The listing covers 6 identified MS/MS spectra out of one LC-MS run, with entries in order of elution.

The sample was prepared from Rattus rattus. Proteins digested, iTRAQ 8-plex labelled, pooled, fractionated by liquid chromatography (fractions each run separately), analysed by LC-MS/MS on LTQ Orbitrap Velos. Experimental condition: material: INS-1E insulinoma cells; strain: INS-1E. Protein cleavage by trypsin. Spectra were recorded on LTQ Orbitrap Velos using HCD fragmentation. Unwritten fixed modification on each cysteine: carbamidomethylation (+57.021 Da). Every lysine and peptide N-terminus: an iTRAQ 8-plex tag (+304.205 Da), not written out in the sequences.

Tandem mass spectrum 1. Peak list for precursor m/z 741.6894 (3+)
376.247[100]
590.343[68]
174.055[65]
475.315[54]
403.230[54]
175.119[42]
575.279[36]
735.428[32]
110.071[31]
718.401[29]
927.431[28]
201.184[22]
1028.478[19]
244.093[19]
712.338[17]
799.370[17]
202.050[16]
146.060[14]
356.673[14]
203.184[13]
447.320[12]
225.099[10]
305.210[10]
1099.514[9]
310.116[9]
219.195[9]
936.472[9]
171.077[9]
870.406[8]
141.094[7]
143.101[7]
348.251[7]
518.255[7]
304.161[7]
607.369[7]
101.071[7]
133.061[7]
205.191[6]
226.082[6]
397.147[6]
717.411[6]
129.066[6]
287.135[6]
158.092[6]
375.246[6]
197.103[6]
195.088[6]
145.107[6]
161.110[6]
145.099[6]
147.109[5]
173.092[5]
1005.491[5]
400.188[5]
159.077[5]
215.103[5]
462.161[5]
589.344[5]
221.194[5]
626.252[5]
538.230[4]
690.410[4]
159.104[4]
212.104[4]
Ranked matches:
1. AVDQW[Dioxidation]STATGASHGDVER | 90%
Matched peaks:
ion	m/z
imm. Q	101.071
imm. H	110.071
internal GA	129.066
internal TA-CO	145.099
y1-NH3	158.092
internal TG	159.077
internal TA	173.092
y1	175.119
internal HG	195.088
internal SH-CO	197.103
internal VD	215.103
internal SH	225.099
internal DQ	244.093
y2-NH3	287.135
y2	304.161
cleaved tag	305.210
internal HGD	310.116
a1	348.251
y6^2	356.673
b1	376.247
internal SHGD	397.147
y7^2	400.188
y3	403.230
a2	447.320
internal DQW[Dioxidation]	462.161
b2	475.315
y4	518.255
y5	575.279
b3	590.343
a4	690.410
y6	712.338
b4	718.401
y7	799.370
y8	870.406
y9	927.431
b5	936.472
b6-H2O	1005.491
y10	1028.478
y11	1099.514

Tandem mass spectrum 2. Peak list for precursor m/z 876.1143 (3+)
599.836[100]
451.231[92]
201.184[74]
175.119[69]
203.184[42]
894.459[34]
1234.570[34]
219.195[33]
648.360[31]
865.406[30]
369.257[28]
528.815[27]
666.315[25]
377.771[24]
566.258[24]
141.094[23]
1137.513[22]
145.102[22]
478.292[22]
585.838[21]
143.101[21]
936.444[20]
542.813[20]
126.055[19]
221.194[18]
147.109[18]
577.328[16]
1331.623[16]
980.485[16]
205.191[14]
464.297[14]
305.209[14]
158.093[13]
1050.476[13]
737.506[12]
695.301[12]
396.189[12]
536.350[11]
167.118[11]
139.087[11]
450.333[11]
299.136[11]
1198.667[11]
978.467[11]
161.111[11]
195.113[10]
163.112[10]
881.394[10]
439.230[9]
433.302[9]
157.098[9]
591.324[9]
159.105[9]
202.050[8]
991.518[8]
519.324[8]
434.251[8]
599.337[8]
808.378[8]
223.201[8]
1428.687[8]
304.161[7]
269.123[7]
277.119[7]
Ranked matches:
1. KW[Dioxidation]ENPPPSNAGLEDFER | 90%
Matched peaks:
ion	m/z
y1-NH3	158.093
internal PP-CO	167.118
y1	175.119
internal PP	195.113
internal FE	277.119
internal PSN	299.136
y2	304.161
cleaved tag	305.209
b1^2	369.257
y6-NH3^2	396.189
y3	451.231
b2^2	478.292
b3^2	542.813
y4	566.258
b4-NH3^2	591.324
b4^2	599.836
b5^2	648.360
y12^2	666.315
y5	695.301
b1	737.506
y6	808.378
y7	865.406
y8	936.444
y9	1050.476
y10	1137.513
b4	1198.667
y11	1234.570
y12	1331.623
y13	1428.687

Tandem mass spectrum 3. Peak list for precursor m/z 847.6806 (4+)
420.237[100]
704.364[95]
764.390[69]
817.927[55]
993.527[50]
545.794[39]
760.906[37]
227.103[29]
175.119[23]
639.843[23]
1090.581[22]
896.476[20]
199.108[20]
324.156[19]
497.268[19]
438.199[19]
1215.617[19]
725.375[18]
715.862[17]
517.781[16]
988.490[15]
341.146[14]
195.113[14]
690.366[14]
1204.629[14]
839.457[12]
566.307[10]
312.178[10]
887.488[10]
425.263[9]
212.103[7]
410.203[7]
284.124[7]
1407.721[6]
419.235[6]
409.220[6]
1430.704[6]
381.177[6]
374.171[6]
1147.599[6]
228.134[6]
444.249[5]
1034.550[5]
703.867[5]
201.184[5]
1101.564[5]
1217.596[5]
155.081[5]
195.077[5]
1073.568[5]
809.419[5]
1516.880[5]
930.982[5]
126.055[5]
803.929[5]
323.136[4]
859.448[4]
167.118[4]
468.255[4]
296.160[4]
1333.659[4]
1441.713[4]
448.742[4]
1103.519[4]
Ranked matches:
1. DPVRDFPFELNPEPPEGGPPGPW[Dioxidation]VLHR | 85%
Matched peaks:
ion	m/z
internal GP	155.081
internal PP-CO	167.118
y1	175.119
internal PP	195.113
internal PE-CO	199.108
internal NP	212.103
internal PE	227.103
internal LN	228.134
internal PEG	284.124
y2	312.178
internal NPE-H2O	323.136
internal PEP	324.156
internal NPE	341.146
internal PFE	374.171
internal PPEG	381.177
b1	420.237
y3	425.263
internal NPEP	438.199
b5^2	444.249
y7^2	448.742
internal PVRD	468.255
y8^2	497.268
b6^2	517.781
y9^2	545.794
b7^2	566.307
b8^2	639.843
b9^2	704.364
y13^2	715.862
y5-NH3	725.375
b10^2	760.906
y14^2	764.390
b11-NH3^2	809.419
b11^2	817.927
y6	839.457
b5	887.488
y7	896.476
b13^2	930.982
y8	993.527
b6	1034.550
y9	1090.581
y10	1147.599
y11	1204.629
y12	1333.659
b9	1407.721
y13	1430.704

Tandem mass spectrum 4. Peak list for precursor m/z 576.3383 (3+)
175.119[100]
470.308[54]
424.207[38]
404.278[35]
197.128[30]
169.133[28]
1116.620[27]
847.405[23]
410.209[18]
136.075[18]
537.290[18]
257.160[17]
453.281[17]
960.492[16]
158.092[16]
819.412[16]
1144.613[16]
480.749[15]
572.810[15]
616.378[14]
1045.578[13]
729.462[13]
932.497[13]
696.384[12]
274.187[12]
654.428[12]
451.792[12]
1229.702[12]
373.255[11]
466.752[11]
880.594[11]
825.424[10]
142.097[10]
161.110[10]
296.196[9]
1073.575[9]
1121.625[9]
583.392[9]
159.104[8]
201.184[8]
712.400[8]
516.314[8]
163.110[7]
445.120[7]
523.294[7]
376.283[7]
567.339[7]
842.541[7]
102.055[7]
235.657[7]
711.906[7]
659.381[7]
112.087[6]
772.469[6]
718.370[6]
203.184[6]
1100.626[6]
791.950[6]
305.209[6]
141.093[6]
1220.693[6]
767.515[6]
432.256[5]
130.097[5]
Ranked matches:
1. VYEELLAIPVVR and a sodium ion in place of a proton (+21.982 Da), position not fixed by the fragments | 90%
Matched peaks:
ion	m/z
imm. E	102.055
imm. R-NH3	112.087
imm. Y	136.075
y1-NH3	158.092
internal PV-CO	169.133
y1	175.119
internal PV	197.128
y4^2	235.657
y2-NH3	257.160
y2	274.187
internal PVV	296.196
cleaved tag	305.209
y3	373.255
a1	376.283
b1	404.278
y4-NH3	453.281
y4	470.308
b2	567.339
y5	583.392
y6	654.428
b3	718.370
y7	767.515
a4	819.412
b4	847.405
y8	880.594
a5	932.497
b5	960.492
a6	1045.578
b6	1073.575
a7	1116.620
b7	1144.613

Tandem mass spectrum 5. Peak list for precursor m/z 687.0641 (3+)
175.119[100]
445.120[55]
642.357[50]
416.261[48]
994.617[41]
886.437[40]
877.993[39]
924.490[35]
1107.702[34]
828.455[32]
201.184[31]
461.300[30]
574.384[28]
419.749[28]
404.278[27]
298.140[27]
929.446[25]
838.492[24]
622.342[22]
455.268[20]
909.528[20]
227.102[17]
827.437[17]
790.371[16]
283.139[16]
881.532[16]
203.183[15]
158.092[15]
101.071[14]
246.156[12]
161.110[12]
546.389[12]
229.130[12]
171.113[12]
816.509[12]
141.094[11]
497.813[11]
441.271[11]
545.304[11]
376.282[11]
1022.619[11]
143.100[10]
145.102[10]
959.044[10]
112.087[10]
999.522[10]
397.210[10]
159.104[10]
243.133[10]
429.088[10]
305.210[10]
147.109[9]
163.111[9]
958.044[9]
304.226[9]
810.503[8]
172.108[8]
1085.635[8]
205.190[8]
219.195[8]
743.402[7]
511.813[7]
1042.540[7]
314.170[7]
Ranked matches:
1. VGLLEALLPGQPEAVAR with a sodium ion in place of a proton (+21.982 Da); the site is not settled | 90%
Matched peaks:
ion	m/z
imm. Q	101.071
imm. R-NH3	112.087
y1-NH3	158.092
internal GL	171.113
y1	175.119
internal PE	227.102
y2-NH3	229.130
y2	246.156
internal PGQ	283.139
internal PEA	298.140
cleaved tag	305.210
a1	376.282
internal PEAV	397.210
b1	404.278
y4	416.261
b2	461.300
y5	545.304
a3	546.389
b3	574.384
y6	642.357
y14^2	743.402
a5	810.503
y8	827.437
y16^2	828.455
b5	838.492
a6	881.532
b6	909.528
y9	924.490
a7	994.617
b7	1022.619

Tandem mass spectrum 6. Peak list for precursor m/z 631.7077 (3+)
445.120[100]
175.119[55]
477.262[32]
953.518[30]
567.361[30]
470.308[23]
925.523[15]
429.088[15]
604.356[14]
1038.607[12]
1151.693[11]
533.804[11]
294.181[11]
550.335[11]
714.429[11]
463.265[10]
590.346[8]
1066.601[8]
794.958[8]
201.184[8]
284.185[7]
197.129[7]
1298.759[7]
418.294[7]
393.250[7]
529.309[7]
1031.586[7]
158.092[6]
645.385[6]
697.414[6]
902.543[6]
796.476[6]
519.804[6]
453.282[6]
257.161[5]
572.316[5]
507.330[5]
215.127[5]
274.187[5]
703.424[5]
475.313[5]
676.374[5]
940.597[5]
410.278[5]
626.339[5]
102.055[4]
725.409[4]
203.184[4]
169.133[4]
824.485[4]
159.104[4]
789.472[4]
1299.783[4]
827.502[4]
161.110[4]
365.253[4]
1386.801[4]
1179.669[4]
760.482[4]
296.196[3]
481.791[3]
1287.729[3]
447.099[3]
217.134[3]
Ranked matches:
1. LGEVVELLFPPVVR, carrying a sodium ion in place of a proton (+21.982 Da) at an undetermined site | 90%
Matched peaks:
ion	m/z
imm. E	102.055
y1-NH3	158.092
y1	175.119
y2-NH3	257.161
y2	274.187
y5^2	284.185
internal PPV	294.181
internal PVV	296.196
internal PPVV	393.250
b1	418.294
y4-NH3	453.282
y4	470.308
b2	475.313
y5-NH3	550.335
y5	567.361
b3	626.339
a4	697.414
y6	714.429
b4	725.409
a5	796.476
b5	824.485
y7	827.502
a6	925.523
y8	940.597
b6	953.518
a7	1038.607
b7	1066.601
y10-NH3	1151.693
b8	1179.669